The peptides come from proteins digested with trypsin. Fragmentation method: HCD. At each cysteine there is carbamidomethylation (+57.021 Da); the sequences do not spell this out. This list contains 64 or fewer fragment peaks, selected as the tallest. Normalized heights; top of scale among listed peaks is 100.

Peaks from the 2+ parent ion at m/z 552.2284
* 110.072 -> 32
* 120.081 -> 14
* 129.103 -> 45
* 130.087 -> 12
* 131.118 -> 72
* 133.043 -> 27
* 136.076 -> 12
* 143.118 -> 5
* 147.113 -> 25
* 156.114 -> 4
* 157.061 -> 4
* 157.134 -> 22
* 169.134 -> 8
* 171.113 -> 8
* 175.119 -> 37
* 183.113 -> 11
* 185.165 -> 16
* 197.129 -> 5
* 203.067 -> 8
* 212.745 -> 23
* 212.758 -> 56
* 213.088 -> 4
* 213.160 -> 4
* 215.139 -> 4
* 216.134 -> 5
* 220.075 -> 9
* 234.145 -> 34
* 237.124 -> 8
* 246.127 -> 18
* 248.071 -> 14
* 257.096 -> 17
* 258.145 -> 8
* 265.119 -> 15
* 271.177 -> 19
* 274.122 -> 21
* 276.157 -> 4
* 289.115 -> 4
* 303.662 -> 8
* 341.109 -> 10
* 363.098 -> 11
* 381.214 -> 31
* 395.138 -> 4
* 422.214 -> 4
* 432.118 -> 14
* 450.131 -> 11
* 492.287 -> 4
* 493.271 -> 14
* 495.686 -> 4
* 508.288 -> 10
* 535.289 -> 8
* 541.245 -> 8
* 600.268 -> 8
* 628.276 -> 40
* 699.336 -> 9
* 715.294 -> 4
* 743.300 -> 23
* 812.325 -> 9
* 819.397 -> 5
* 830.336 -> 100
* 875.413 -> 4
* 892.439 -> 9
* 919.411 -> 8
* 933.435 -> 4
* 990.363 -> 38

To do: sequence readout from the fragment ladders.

Precursor m/z = 552.2284, charge = 2+, neutral mass = 1102.442 Da.

Reading the y ions from the C-terminus, with water plus a proton (19.018) as the start:
y1 147.113: +128.095 = K
y2 234.145: +87.032 = S
y3 381.214: +147.069 = F
y4 541.245: +160.031 = C(+57.02)
y5 628.276: +87.031 = S
y6 743.300: +115.024 = D
y7 830.336: +87.036 = S
y8 990.363: +160.027 = C(+57.02)
The last y ion falls 113.09 short of MH+, which corresponds to L/I

For the matched peptide, LCSDSCFSK, the calculated mass is 1102.442 Da. Note that the steps do not separate L from I.

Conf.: 99%
Fragment ions: 830.336 y7; 129.103 y1-18; 628.276 y5; 990.363 y8; 234.145 y2; 381.214 y3; 133.043 imm C(cam); 147.113 y1; 743.300 y6; 274.122 b2; 246.127 a2; 120.081 imm F; 130.087 y1-17; 363.098 internal CSD; 450.131 internal CSDS; 812.325 y7-18; 541.245 y4; 216.134 y2-18; 395.138 internal SCF; 495.686 y8^2